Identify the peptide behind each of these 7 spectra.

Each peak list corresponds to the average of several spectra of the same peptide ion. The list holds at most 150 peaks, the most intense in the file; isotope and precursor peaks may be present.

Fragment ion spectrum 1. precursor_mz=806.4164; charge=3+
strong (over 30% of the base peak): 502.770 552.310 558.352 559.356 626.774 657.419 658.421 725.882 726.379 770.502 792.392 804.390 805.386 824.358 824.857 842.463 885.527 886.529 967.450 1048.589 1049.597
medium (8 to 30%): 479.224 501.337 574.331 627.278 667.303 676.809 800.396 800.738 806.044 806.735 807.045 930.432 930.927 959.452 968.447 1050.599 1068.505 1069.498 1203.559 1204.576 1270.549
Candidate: NNIHPDLYTN(deam)SVYDLVGLLQK [very strong, 99%]
Peak annotations:
b4 479.22
y4 501.34
y5 558.35
y5 M+1 559.36
y10(2+) 574.33
b11-H2O(2+) 626.77
b11-H2O(2+) M+1 627.28
y6 657.42
y6 M+1 658.42
y13(2+) 725.88
y13(2+) M+1 726.38
y7 770.50
parent-H2O(3+) 800.40
parent-H2O(3+) M+1 800.74
b7 804.39
b7 M+1 805.39
b14(2+) 824.36
b14(2+) M+1 824.86
y8 885.53
y8 M+1 886.53
b16(2+) 930.43
b16(2+) M+1 930.93
b8 967.45
b8 M+1 968.45
y9 1048.59
y9 M+1 1049.60
y9 M+2 1050.60
b9 1068.51
b9 M+1 1069.50
b11 1270.55

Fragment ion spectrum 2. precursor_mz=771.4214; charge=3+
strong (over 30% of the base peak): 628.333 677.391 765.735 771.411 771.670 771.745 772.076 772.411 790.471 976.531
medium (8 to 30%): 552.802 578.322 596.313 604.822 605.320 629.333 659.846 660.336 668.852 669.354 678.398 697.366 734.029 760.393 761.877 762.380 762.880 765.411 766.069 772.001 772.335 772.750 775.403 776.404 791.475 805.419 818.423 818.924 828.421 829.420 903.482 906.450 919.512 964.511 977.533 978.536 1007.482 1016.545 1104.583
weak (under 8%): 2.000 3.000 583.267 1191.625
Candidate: NPEELKPLSLSQGEIVFNIGK [strong, 90%]
Peak annotations:
y10(2+) 552.80
y5 578.32
b5 583.27
y11(2+) 596.31
b11(2+) 604.82
b11(2+) M+1 605.32
b12-H2O(2+) 659.85
b12-NH3(2+) 660.34
b12(2+) 668.85
b12(2+) M+1 669.35
y6 677.39
y6 M+1 678.40
b13(2+) 697.37
b14(2+) 761.88
b14(2+) M+1 762.38
b14(2+) M+2 762.88
parent-H2O(3+) 765.41
parent-NH3(3+) 765.74
parent-NH3(3+) M+1 766.07
parent(3+) 771.41
parent(3+) M+1 771.75
parent(3+) M+2 772.08
parent(3+) M+3 772.41
y7 790.47
y7 M+1 791.48
b15(2+) 818.42
b15(2+) M+1 818.92
b8-H2O 903.48
y8 919.51
y9 976.53
y9 M+1 977.53
y9 M+2 978.54
y10 1104.58
y11 1191.63

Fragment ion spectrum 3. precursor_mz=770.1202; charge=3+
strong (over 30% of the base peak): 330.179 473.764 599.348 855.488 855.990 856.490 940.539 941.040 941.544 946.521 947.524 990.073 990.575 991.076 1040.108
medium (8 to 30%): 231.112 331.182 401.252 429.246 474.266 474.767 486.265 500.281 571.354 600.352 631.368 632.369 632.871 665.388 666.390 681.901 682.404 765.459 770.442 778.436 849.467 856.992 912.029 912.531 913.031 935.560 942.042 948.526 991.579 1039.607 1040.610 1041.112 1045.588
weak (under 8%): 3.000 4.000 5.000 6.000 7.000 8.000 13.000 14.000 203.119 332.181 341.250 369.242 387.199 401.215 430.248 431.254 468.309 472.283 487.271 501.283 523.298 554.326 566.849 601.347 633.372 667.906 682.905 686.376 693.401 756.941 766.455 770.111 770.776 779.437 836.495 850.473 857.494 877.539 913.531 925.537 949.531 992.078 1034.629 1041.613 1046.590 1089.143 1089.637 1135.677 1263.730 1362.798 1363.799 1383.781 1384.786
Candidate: MVVVGLPTKPLQVPAFSLVAGGK [very strong, 99%]
Peak annotations:
a2 203.12
b2 231.11
b3 330.18
b3 M+1 331.18
internal-VVGL 369.24
a4 401.25
b4 429.25
b4 M+1 430.25
y10(2+) 473.76
y10(2+) M+1 474.27
y10(2+) M+2 474.77
b5 486.27
b5 M+1 487.27
y11(2+) 523.30
a6 571.35
b6 599.35
b6 M+1 600.35
b6 M+2 601.35
y7 631.37
b12(2+) 632.37
b12(2+) M+1 632.87
b12(2+) M+2 633.37
internal-PTKPLQ 665.39
internal-PTKPLQ M+1 666.39
b13(2+) 681.90
b13(2+) M+1 682.40
b13(2+) M+2 682.91
y21(3+) 693.40
b15-H2O(2+) 756.94
parent(3+) 770.11
parent(3+) M+1 770.44
parent(3+) M+2 770.78
y8 778.44
y8 M+1 779.44
y9 849.47
y9 M+1 850.47
y17(2+) 855.49
y17(2+) M+1 855.99
y17(2+) M+2 856.49
y17(2+) M+3 856.99
y18(2+) 912.03
y18(2+) M+1 912.53
y18(2+) M+2 913.03
y18(2+) M+3 913.53
b9 925.54
y19(2+) 940.54
y19(2+) M+1 941.04
y19(2+) M+2 941.54
y19(2+) M+3 942.04
y10 946.52
y10 M+1 947.52
y10 M+2 948.53
y10 M+3 949.53
y20(2+) 990.07
y20(2+) M+1 990.58
y20(2+) M+2 991.08
y20(2+) M+3 991.58
y21(2+) 1039.61
y21(2+) M+1 1040.11
y21(2+) M+2 1040.61
y21(2+) M+3 1041.11
y11 1045.59
y11 M+1 1046.59
y22(2+) 1089.14
y22(2+) M+1 1089.64
b11 1135.68
b12 1263.73
b13 1362.80
b13 M+1 1363.80
y14 1383.78
y14 M+1 1384.79

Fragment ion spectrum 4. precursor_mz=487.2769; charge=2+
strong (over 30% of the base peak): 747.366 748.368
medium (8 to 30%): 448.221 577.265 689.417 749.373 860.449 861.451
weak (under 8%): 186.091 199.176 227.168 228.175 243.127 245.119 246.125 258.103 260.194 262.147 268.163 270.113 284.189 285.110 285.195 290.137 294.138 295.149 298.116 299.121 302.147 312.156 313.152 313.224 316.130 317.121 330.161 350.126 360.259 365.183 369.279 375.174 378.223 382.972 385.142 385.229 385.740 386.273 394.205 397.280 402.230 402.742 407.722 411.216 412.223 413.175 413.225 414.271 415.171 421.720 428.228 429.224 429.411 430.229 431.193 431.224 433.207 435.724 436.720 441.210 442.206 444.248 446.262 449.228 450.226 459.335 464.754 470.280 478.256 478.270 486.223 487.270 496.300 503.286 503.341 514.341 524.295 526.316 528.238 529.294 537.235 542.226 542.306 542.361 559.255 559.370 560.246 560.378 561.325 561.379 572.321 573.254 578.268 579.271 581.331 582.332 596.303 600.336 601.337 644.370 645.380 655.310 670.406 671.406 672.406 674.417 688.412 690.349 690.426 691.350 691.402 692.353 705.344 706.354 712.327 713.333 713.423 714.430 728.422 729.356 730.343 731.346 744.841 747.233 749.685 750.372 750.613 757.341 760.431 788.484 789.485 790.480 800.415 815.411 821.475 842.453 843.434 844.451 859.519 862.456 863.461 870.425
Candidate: LLGLEWSR [very strong, 99%]
Peak annotations:
a2 199.18
b2 227.17
internal-LE 243.13
y2-NH3 245.12
y2 262.15
b3 284.19
b3 M+1 285.20
y6-H2O(2+) 365.18
a4 369.28
b4 397.28
y7-H2O(2+) 421.72
y3-NH3 431.19
y3 448.22
y3 M+1 449.23
y3 M+2 450.23
parent-H2O(2+) 478.27
internal-GLEW 486.22
parent(2+) 487.27
b5 526.32
y4-H2O 559.26
y4-NH3 560.25
y4 577.27
y4 M+1 578.27
y4 M+2 579.27
y5 690.35
y5 M+1 691.35
y5 M+2 692.35
y6-H2O 729.36
y6-NH3 730.34
y6-NH3 M+1 731.35
y6 747.37
y6 M+1 748.37
y6 M+2 749.37
y6 M+3 750.37
y7-H2O 842.45
y7-NH3 843.43
y7-NH3 M+1 844.45
y7 860.45
y7 M+1 861.45
y7 M+2 862.46
y7 M+3 863.46

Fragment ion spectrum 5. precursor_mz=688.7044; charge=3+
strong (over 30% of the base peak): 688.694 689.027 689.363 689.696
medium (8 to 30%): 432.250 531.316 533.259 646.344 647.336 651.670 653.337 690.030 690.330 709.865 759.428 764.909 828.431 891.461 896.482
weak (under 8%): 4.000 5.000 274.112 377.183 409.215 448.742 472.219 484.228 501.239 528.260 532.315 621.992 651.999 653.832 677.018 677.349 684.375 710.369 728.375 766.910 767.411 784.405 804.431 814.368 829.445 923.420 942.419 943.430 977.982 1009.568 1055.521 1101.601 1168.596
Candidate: LSAHQYNQLLHLLAATDR [strong, 90%]
Peak annotations:
b4 409.22
y8(2+) 448.74
b9(2+) 528.26
y5 533.26
y16(3+) 621.99
y6 646.34
y6 M+1 647.34
b11(2+) 653.34
b11(2+) M+1 653.83
parent(3+) 688.69
parent(3+) M+1 689.03
parent(3+) M+2 689.36
parent(3+) M+3 689.70
b12(2+) 709.87
b12(2+) M+1 710.37
y7 759.43
b7 814.37
y14(2+) 828.43
y8 896.48
b8 942.42
b8 M+1 943.43
y9 1009.57
b9 1055.52
b10 1168.60

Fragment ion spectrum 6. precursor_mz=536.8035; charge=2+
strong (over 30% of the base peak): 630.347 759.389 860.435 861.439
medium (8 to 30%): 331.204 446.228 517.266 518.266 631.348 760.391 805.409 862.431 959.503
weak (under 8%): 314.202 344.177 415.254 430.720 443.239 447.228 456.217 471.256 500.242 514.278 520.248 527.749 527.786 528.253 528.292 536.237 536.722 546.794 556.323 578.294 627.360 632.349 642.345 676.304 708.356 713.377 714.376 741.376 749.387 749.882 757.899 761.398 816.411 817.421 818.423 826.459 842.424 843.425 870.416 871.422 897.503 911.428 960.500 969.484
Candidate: LVTELADVGR [very strong, 99%]
Peak annotations:
b3 314.20
y3 331.20
internal-TEL 344.18
a4 415.25
y8(2+) 430.72
b4 443.24
y4 446.23
y4 M+1 447.23
y9-H2O(2+) 471.26
y5-NH3 500.24
y5 517.27
y5 M+1 518.27
parent-H2O(2+) 527.79
parent-H2O(2+) M+1 528.29
b5 556.32
b6 627.36
y6 630.35
y6 M+1 631.35
y6 M+2 632.35
y7-H2O 741.38
y7 759.39
y7 M+1 760.39
y7 M+2 761.40
y8-H2O 842.42
y8-H2O M+1 843.43
y8 860.44
y8 M+1 861.44
y8 M+2 862.43
y9 959.50
y9 M+1 960.50

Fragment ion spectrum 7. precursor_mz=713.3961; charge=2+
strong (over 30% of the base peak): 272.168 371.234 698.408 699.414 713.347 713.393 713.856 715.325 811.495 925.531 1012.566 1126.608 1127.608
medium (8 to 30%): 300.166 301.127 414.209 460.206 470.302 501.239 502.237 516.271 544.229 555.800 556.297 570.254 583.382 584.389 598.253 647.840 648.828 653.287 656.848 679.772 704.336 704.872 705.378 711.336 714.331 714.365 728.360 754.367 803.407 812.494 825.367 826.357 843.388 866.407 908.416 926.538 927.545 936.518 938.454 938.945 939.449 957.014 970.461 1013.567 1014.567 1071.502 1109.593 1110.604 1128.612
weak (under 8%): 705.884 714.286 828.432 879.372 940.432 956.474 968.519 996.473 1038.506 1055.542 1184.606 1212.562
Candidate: LWNSNLDLVVPR [very strong, 99%]
Peak annotations:
y2 272.17
b2 300.17
internal-WN 301.13
y3 371.23
b3 414.21
y4 470.30
b4 501.24
b4 M+1 502.24
y5 583.38
y5 M+1 584.39
b5-NH3 598.25
y11-H2O(2+) 647.84
y11(2+) 656.85
y6 698.41
y6 M+1 699.41
parent-NH3(2+) 704.87
parent-NH3(2+) M+1 705.38
parent-NH3(2+) M+2 705.88
b6-NH3 711.34
parent(2+) 713.39
b6 728.36
y7 811.50
y7 M+1 812.49
b7-H2O 825.37
b7-NH3 826.36
b7 843.39
y8 925.53
y8 M+1 926.54
y8 M+2 927.55
b8-H2O 938.45
b8-H2O M+1 939.45
b8 956.47
y9 1012.57
y9 M+1 1013.57
y9 M+2 1014.57
b9-NH3 1038.51
b9 1055.54
y10-NH3 1109.59
y10 1126.61
y10 M+1 1127.61
y10 M+2 1128.61

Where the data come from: Taxon: Zea mays. Fragmented using CID.